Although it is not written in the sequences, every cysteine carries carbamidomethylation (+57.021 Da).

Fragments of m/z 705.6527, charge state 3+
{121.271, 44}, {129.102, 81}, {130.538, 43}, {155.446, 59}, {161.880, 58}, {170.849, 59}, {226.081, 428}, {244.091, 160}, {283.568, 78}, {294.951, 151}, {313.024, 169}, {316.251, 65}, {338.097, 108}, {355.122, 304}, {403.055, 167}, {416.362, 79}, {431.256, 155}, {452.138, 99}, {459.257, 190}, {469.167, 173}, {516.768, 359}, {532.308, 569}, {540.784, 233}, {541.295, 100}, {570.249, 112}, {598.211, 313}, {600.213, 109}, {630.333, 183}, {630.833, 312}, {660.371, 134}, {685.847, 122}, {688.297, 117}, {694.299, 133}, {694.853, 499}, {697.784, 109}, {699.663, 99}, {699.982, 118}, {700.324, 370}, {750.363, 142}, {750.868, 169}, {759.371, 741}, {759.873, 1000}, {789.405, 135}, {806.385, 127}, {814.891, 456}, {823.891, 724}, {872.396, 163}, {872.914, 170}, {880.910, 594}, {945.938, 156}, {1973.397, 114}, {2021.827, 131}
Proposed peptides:
1) (-17.03)-QNENEEENLDKEQTGNLK (99%)
Theoretical neutral mass: 2113.9400 Da
Error: -1.8 ppm
Source protein: ATP-dependent RNA helicase DDX24 (DDX24, Q9GZR7)
Position in protein: 353-370
Taxon: Homo sapiens
Residues whose order the peaks leave open: Q1-N2, N8-L9, G15-K18
Assignments: 759.873 y13++ isotope, 759.371 y13++, 823.891 y14++, 880.910 y15++, 532.308 y5, 694.853 y12++, 814.891 y14-H2O++, 226.081 b2, 516.768 y9++, 598.211 b5, 355.122 b3, 459.257 y8++, 630.333 y11++, 469.167 b4, 750.868 y13-NH3++, 872.396 y15-NH3++, 244.091 int NE, 431.256 y4, 750.363 y13-H2O++, 789.405 y7, 660.371 y6, 685.847 y12-H2O++, 699.982 precursor-NH3+++, 338.097 b3-NH3, 452.138 b4-NH3, 699.663 precursor-H2O+++, 129.102 y1-H2O

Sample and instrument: Sample: Homo sapiens. Digestion of the proteins employed trypsin. Fragmentation = HCD.